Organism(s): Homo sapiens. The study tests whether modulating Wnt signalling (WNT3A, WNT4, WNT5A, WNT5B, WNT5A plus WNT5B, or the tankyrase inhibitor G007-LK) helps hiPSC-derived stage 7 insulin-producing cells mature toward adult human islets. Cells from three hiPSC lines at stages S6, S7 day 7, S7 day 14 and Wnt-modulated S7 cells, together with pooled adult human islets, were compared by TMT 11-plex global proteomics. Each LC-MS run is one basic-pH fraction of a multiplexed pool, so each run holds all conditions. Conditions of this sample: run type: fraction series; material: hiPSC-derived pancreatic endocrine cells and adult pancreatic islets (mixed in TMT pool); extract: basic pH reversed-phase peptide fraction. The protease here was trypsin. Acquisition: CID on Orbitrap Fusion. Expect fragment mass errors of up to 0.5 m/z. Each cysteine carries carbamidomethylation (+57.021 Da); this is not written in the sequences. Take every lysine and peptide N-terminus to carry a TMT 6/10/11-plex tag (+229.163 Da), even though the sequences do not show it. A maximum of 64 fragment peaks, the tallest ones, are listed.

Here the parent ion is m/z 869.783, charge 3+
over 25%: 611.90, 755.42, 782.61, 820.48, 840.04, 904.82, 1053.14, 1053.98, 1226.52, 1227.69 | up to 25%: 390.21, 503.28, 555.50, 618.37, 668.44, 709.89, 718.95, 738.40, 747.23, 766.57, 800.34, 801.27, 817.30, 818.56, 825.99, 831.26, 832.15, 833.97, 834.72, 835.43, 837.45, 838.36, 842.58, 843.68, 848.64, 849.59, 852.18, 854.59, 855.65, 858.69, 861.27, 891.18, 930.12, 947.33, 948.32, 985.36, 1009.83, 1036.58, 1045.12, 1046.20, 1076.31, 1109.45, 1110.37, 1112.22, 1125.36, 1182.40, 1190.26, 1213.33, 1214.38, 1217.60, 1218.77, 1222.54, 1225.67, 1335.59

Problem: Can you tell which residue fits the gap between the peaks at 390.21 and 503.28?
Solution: The difference is 113.07, which corresponds to leucine or isoleucine (L/I), residue mass 113.08.

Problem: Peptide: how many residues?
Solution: It contains 18 residues.

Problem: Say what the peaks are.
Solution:
800.34 → y7
947.33 → y8
1076.31 → y9
1053.14 → y16++
1109.45 → y17++
390.21 → b1
503.28 → b2
801.27 → b5
766.57 → b9++
904.82 → b11++
1009.83 → b13++
1125.36 → b15++
1217.60 → b17++
948.32 → y8 13C

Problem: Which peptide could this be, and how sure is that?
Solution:
1. CLPSNEDKEEFPLCALAR | 99%

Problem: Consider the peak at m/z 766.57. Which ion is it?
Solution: The peak at m/z 766.57 is the ion b9++, which here means the first 9 residues (CLPSNEDKE), charge 2+.

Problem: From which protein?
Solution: F-box only protein 17 (FBXO17, Q96EF6), residues 81 to 98.